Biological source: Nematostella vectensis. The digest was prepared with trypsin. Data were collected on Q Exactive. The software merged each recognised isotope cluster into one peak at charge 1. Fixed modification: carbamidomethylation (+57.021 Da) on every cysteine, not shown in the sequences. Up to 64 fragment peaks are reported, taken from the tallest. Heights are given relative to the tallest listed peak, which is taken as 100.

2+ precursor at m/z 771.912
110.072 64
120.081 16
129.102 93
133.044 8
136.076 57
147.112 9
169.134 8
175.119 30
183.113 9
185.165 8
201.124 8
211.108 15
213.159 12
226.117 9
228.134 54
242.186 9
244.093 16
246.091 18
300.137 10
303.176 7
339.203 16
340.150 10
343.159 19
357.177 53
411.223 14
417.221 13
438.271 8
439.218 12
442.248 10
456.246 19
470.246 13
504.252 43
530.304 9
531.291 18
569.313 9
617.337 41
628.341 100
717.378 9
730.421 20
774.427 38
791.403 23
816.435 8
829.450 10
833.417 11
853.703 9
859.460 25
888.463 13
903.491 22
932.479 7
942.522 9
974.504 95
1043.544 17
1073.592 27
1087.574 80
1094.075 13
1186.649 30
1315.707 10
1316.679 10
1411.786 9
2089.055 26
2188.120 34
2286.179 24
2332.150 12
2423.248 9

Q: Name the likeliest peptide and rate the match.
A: LNEVLDEIISNQR (confidence 99%)

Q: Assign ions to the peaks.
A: 175.119 y1, 211.108 b2-NH3, 228.134 b2, 303.176 y2, 340.150 b3-NH3, 343.159 internal NEV, 357.177 b3, 417.221 y3, 439.218 b4-NH3, 456.246 b4, 504.252 y4, 617.337 y5, 730.421 y6, 859.460 y7, 1087.574 y9, 1186.649 y10

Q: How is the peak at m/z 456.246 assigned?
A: Peak m/z 456.246 -> b4: the first 4 residues (LNEV), charge 1+.

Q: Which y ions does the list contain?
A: y1, y2, y3, y4, y5, y6, y7, y9 and y10.

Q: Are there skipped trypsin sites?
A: No missed sites.

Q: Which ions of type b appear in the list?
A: b2, b3 and b4.